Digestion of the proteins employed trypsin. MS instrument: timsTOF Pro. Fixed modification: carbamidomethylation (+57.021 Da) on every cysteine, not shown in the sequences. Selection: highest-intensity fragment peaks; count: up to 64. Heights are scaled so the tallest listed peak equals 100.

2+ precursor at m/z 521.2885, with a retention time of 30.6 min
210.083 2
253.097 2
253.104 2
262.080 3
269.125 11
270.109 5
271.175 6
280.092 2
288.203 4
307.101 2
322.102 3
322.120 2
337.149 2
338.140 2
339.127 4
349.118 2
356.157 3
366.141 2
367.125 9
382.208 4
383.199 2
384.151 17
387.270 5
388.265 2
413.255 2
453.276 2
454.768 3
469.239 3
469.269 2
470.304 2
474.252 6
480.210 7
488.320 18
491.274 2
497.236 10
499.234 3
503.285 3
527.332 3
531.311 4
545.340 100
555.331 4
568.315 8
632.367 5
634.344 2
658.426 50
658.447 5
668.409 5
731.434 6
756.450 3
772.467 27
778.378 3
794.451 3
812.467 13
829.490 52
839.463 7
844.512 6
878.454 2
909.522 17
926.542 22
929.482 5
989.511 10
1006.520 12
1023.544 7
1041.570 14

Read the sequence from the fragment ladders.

From precursor m/z 521.2885 and charge 2+, the neutral mass comes to 1040.562 Da.

For the y series, read from the C-terminus and start from water plus a proton (19.018):
y2 288.203: +269.185 = a gap consistent with L/I + R
y3 387.270: +99.067 = V
y4 488.320: +101.050 = T
y5 545.340: +57.020 = G
y6 658.426: +113.086 = L/I
y7 772.467: +114.041 = N
y8 829.490: +57.023 = G
y9 926.542: +97.052 = P
The gap from the last y ion to the whole peptide (MH+) is 115.03, which corresponds to D

Reading the b ions from the N-terminus, with a proton (1.007) as the start:
b 270.109: +269.102 = an unresolved gap
b 384.151: +114.042 = N
b 497.236: +113.085 = L/I

These steps get as far as DPGNLGTV{269.185}, leaving the gaps open. Each L may be isoleucine.

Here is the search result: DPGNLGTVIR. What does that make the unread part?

IR weighs 269.185, for the gap of 269.185.
Calculated mass 1040.561 Da; observed 1040.562 Da.

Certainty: 99%
Annotation: y(5) (545.34), y(8) (829.49), y(6) (658.43), y(7) (772.47), y(9) (926.54), y(4) (488.32), y(9)-NH3 (909.52), b(4) (384.15), parent (1041.57), y(8)-NH3 (812.47), internal-PGN (269.13), b(5) (497.24), b(4)-NH3 (367.13), b(5)-NH3 (480.21), y(2)-NH3 (271.18), b(3) (270.11), y(3) (387.27), internal-PGNL (382.21), y(2) (288.20), a(4) (356.16), a(5) (469.24), y(9)-H2O++ (454.77), y(5)-H2O (527.33), y(4)-H2O (470.30), b(4)-H2O (366.14)